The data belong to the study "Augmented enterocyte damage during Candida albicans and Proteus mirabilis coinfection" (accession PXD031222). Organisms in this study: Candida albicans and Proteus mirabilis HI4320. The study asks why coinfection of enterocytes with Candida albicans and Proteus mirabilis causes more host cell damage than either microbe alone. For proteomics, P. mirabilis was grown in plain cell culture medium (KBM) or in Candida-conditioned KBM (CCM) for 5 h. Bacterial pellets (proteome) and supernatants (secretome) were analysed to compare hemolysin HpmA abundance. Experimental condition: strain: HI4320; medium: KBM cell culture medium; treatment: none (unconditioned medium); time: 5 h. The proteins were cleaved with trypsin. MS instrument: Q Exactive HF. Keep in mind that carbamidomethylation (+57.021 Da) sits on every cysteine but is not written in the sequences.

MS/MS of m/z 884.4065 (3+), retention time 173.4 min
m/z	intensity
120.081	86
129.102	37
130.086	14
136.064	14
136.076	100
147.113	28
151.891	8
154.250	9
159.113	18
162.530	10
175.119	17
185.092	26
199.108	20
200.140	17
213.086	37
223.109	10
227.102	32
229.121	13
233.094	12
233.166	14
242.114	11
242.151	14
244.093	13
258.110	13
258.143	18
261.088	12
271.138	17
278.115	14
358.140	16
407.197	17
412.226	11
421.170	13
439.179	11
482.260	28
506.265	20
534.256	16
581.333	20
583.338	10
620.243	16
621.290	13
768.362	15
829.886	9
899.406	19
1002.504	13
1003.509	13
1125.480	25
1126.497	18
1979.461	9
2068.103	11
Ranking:
1. VGNIFSADLFYSPDPEMFDVMEK (prob. 0.90)
Mods: none | Formula: C121H175N25O38S2 | Share of listed intensity explained: 62% | Bond coverage: 8 of 22 | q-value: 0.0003 | Source protein: Purine nucleoside phosphorylase DeoD-type (deoD, B4EWA1) | Location: 151-173 | Taxon: Proteus mirabilis | Precursor neutral mass: 2650.198 Da | Order not shown by the fragments: V1-N3, I4-D14, P15-E16, M21-E22
Annotated peaks: 136.076 -> imm. Y, 120.081 -> imm. F, 213.086 -> int(PD), 129.102 -> a2, 227.102 -> int(PE), 147.113 -> y1, 185.092 -> int(SP), 1125.480 -> y9, 506.265 -> y4, 199.108 -> int(PE-CO), 899.406 -> y7, 258.143 -> y2-H2O, 271.138 -> b3, 407.197 -> y3, 620.243 -> int(PEMFD), 358.140 -> int(PEM), 768.362 -> y6, 130.086 -> y1-NH3, 229.121 -> int(DL), 621.290 -> y5, 421.170 -> int(FSAD), 439.179 -> int(PDPE)